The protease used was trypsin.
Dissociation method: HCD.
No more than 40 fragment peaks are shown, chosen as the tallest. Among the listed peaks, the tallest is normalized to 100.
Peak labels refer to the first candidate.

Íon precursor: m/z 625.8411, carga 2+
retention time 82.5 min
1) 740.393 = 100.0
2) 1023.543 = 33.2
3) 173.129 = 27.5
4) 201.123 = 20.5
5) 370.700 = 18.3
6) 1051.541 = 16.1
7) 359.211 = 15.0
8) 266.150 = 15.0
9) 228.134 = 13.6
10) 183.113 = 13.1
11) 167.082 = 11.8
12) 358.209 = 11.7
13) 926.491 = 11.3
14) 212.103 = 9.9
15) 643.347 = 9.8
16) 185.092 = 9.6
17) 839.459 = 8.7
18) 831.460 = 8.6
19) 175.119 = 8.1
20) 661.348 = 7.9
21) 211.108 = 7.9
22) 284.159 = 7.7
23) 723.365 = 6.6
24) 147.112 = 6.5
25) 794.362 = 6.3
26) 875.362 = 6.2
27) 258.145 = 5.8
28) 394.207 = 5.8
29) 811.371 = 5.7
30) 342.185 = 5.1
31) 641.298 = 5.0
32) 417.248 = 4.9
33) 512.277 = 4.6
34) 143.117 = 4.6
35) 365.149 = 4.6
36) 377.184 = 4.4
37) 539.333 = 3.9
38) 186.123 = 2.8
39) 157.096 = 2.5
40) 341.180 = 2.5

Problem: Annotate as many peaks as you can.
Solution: 157.096 is internal PS-CO, 167.082 is internal PS-H2O, 175.119 is y1, 185.092 is internal PS, 211.108 is b2-NH3, 212.103 is internal NP, 228.134 is b2, 266.150 is internal PSV-H2O, 284.159 is internal PSV, 370.700 is y6^2, 394.207 is b4-H2O, 417.248 is y3, 512.277 is y9^2, 643.347 is y5, 723.365 is y6-NH3, 740.393 is y6, 839.459 is y7, 926.491 is y8, 1023.543 is y9

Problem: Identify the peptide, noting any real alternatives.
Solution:
1. INPSVPPELER | confident

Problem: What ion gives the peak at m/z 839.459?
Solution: m/z: 839.459 | Ion: y7 | Description: the last 7 residues (VPPELER), charge 1+

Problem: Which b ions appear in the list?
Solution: b2.

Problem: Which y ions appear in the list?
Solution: y1, y3, y5, y6, y7, y8 and y9.

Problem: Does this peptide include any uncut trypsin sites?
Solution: None present.